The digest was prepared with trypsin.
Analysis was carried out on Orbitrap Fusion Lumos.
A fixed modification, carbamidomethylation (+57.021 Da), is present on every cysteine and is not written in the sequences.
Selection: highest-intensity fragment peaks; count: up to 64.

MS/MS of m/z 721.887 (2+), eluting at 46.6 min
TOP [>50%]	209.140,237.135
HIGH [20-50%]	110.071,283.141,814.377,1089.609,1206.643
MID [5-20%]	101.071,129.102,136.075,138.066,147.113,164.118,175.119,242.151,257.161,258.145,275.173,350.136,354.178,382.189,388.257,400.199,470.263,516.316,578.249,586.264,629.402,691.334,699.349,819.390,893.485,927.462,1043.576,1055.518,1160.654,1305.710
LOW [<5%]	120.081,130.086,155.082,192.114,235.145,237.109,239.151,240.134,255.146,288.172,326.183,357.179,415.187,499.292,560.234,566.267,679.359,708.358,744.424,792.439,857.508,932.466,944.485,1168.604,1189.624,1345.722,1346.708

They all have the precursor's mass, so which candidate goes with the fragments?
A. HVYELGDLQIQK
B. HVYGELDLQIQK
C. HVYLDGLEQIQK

B; HVYGELDLQIQK.

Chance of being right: 99%
Interpreted peaks: a2 at 209.140, b2 at 237.135, Imm-H at 110.071, y10 at 1206.643, b7 at 814.377, b3-18 at 382.189, b9 at 1055.518, y2-17 at 258.145, b8 at 927.462, int. LDLQ at 470.263, int. LQ at 242.151, y5 at 629.402, y3 at 388.257, y9 at 1043.576, y2-18 at 257.161, y1-18 at 129.102, Imm-Q at 101.071, y1 at 147.113, b5 at 586.264, y2 at 275.173, y11 at 1305.710, b6 at 699.349, y4 at 516.316, Imm-Y at 136.075, int. YGE at 350.136, b3 at 400.199, y10-17 at 1189.624, y7 at 857.508, b10 at 1168.604, y1-17 at 130.086, y6 at 744.424, int. DLQ at 357.179, int. GELD at 415.187, y4-17 at 499.292